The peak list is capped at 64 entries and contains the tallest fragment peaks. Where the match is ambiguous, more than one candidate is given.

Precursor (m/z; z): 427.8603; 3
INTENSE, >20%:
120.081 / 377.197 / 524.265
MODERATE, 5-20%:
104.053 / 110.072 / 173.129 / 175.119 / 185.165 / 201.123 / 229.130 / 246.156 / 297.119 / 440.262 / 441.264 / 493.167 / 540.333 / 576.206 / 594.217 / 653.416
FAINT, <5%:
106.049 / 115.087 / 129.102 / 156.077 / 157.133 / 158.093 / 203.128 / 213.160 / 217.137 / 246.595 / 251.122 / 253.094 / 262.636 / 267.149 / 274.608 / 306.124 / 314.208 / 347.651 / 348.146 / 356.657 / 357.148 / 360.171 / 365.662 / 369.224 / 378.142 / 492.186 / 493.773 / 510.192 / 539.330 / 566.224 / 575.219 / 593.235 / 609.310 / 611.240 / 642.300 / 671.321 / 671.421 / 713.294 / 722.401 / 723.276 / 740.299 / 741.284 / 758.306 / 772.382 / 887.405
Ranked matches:
1) QEHDTFFMAR 0.99
Mods: none; Elemental formula: C56H80N16O17S; Mass error: -1.4 ppm; Share of listed intensity explained: 68%; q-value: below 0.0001
Peak labels: 104.053 = M immonium | 110.072 = H immonium | 120.081 = F immonium | 158.093 = y1-NH3 | 175.119 = y1 | 229.130 = y2-NH3 | 246.156 = y2 | 246.595 = b4-H2O^2 | 253.094 = internal HD | 262.636 = y4^2 | 297.119 = b5-H2O^2 | 306.124 = b5^2 | 360.171 = y3-NH3 | 377.197 = y3 | 378.142 = b3-NH3 | 492.186 = b4-H2O | 493.167 = b4-NH3 | 510.192 = b4 | 524.265 = y4 | 593.235 = b5-H2O | 594.217 = b5-NH3 | 611.240 = b5 | 740.299 = b6-H2O | 741.284 = b6-NH3 | 758.306 = b6 | 772.382 = y6 | 887.405 = y7

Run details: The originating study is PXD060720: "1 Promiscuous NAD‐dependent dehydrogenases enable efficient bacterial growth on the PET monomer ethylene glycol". Source species: Paracoccus denitrificans SD1. Sample conditions: material: cells. Enzyme: trypsin. Mass spectrometer: Orbitrap Exploris 480. Fragmentation method: HCD.